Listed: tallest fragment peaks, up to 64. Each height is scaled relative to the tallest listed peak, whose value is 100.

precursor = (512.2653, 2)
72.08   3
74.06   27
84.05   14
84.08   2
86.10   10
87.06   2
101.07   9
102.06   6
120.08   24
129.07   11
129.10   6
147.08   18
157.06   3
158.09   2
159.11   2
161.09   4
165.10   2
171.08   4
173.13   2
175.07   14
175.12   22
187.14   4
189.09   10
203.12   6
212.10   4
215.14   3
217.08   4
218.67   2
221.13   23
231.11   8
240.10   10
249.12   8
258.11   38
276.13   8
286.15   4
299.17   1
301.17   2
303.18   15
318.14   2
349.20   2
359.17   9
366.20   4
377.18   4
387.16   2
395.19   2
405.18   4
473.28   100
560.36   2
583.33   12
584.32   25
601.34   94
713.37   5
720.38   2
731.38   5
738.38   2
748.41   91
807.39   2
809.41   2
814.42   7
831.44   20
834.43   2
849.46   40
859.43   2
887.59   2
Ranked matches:
- SSTFQGIQR (prob. 99%)
Monoisotopic mass: 1022.5145 Da | Mass error: +1.5 ppm | Matched intensity: 81% | Cleavages seen: 6 of 8 | Source protein: Intermembrane lipid transfer protein VPS13C (VPS13C, Q709C8) | Position in protein: 3575-3583 | Taxon: Homo sapiens | Residues the ladder does not order: G6-I7
Peak assignments: {"74.06": "immonium T", "84.05": "immonium Q-17", "86.10": "immonium L/I", "101.07": "immonium Q", "120.08": "immonium F", "147.08": "a2", "157.06": "b2-18", "158.09": "y1-17", "161.09": "int. ST-28", "171.08": "int. ST-18", "175.07": "b2", "175.12": "y1", "189.09": "int. ST", "221.13": "int. TF-28", "231.11": "int. TF-18", "249.12": "int. TF", "258.11": "b3-18", "286.15": "y2-17", "299.17": "int. QGI", "301.17": "y5^2", "303.18": "y2", "359.17": "int. TFQ-18", "366.20": "y6-17^2", "377.18": "int. TFQ", "405.18": "b4-18", "473.28": "y4", "584.32": "y5-17", "601.34": "y5", "748.41": "y6", "849.46": "y7"}

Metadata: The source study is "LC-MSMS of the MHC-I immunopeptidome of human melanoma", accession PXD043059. The sample comes from Homo sapiens. Conditions of this sample: extract: MHC class I immunoprecipitated peptides. These are peptides measured without any protease digest. Which instrument? orbitrap.